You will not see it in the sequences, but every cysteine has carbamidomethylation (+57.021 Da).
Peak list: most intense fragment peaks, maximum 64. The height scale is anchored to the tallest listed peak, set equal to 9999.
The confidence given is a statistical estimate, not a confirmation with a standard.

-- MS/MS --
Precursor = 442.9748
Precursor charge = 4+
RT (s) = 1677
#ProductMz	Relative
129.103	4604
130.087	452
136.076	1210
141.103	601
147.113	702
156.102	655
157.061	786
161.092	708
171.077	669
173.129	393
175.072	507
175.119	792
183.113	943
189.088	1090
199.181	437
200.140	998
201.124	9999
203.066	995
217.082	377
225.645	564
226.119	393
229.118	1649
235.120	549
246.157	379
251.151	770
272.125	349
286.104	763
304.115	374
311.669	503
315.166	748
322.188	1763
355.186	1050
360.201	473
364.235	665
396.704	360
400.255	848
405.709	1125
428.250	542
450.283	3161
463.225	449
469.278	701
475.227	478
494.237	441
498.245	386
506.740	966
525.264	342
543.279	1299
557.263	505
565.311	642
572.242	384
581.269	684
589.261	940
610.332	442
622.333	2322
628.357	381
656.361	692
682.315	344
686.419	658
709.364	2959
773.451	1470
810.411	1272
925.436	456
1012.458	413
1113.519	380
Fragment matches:
m/z 147.113: y1 +K
m/z 450.283: y3 +FR
m/z 225.645: y3 2+
m/z 565.311: y4 +D
m/z 622.333: y5 +G
m/z 311.669: y5 2+
m/z 709.364: y6 +S
m/z 355.186: y6 2+
m/z 810.411: y7 +T
m/z 405.709: y7 2+
m/z 925.436: y8 +D
m/z 463.225: y8 2+
m/z 506.740: y9 2+ +S
m/z 1113.519: y10 +T
m/z 557.263: y10 2+
m/z 229.118: b2 +DL
m/z 428.250: b4 +AK
m/z 543.279: b5 +D
m/z 656.361: b6 +I
m/z 129.103: y1-H2O
m/z 130.087: y1-NH3
m/z 396.704: y7-H2O 2+
m/z 525.264: b5-H2O
m/z 201.124: a2
m/z 400.255: a4
m/z 161.092: internal TS-CO
m/z 171.077: internal TS-H2O
m/z 175.072: internal SD-CO
m/z 189.088: internal TS
m/z 200.140: internal AK
m/z 203.066: internal SD
m/z 217.082: internal DT
m/z 286.104: internal TSD-H2O
m/z 304.115: internal TSD
m/z 315.166: internal AKD
Top candidate: DLAKDITSDTSGDFRK
Chance of being right: 0.99
PTMs: none
Molecular formula: C74H121N21O29
Theoretical neutral mass: 1767.8639 Da
Error: +3.5 ppm
Explained intensity: 70%
Cleavages seen: 12 of 15
From protein: Annexin A1 (Anxa1, P10107)
Residues: 163-178
Protein's organism: Mus musculus
Order not shown by the fragments: D1-L2, A3-K4, F14-R15

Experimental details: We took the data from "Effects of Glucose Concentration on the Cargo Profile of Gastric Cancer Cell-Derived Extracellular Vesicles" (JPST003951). The specimen is from Mus musculus. Digestion of the proteins employed trypsin. The instrument was Q Exactive.